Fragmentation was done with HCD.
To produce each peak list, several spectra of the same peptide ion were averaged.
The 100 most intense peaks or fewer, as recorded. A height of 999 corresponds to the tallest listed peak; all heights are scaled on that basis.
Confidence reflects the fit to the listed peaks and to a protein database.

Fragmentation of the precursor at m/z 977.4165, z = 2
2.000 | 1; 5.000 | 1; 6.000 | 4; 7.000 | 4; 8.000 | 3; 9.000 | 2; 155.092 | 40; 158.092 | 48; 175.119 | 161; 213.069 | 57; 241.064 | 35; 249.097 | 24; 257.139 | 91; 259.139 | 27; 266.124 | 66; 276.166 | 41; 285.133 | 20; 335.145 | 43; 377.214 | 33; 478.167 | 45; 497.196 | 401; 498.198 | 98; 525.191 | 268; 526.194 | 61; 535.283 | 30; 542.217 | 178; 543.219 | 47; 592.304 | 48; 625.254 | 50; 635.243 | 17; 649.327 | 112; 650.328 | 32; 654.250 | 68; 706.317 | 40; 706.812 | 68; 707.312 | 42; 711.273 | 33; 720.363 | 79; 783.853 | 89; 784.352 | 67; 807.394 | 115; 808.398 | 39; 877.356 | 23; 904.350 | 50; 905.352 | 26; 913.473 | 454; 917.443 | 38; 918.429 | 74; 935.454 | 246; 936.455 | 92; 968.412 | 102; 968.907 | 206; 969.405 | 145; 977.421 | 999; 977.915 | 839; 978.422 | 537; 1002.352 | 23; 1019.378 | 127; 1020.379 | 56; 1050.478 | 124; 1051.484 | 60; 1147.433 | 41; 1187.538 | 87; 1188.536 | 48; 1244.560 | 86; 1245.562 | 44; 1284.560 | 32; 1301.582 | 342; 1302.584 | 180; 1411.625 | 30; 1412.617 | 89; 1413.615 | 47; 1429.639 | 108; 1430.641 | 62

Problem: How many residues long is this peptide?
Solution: Its length is 19 residues.

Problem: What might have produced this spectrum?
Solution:
1) C(pyrocam)PFHQGGHDQSAGGGTTTR, firm

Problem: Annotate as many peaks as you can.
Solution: y1-NH3 158.092 | y1 175.119 | a2 213.069 | b2 241.064 | int(FH-CO) 257.139 | y2-NH3 259.139 | int(HQ) 266.124 | y2 276.166 | int(FH) 285.133 | y3 377.214 | a4 497.196 | a4 iso1 498.198 | b4 525.191 | b4 iso1 526.194 | y5 535.283 | y6 592.304 | b5-H2O 635.243 | y7 649.327 | y7 iso1 650.328 | y15-H2O²⁺ 706.317 | y15-NH3²⁺ 706.812 | y15-NH3²⁺ iso1 707.312 | y8 720.363 | y16²⁺ 783.853 | y16²⁺ iso1 784.352 | y9 807.394 | y9 iso1 808.398 | b8 904.350 | b8 iso1 905.352 | y10-H2O 917.443 | y10-NH3 918.429 | y10 935.454 | y10 iso1 936.455 | prec-H2O²⁺ 968.412 | prec-NH3²⁺ 968.907 | prec-NH3²⁺ iso1 969.405 | prec²⁺ 977.421 | prec²⁺ iso1 977.915 | prec²⁺ iso2 978.422 | b9-NH3 1002.352 | b9 1019.378 | b9 iso1 1020.379 | y11 1050.478 | y11 iso1 1051.484 | b10 1147.433 | y12 1187.538 | y12 iso1 1188.536 | y13 1244.560 | y13 iso1 1245.562 | y14-NH3 1284.560 | y14 1301.582 | y14 iso1 1302.584 | y15-H2O 1411.625 | y15-NH3 1412.617 | y15-NH3 iso1 1413.615 | y15 1429.639 | y15 iso1 1430.641

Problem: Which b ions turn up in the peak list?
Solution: b2, b4, b8, b9 and b10.

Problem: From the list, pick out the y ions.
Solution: y1, y2, y3, y5, y6, y7, y8, y9, y10, y11, y12, y13, y14, y15 and y16.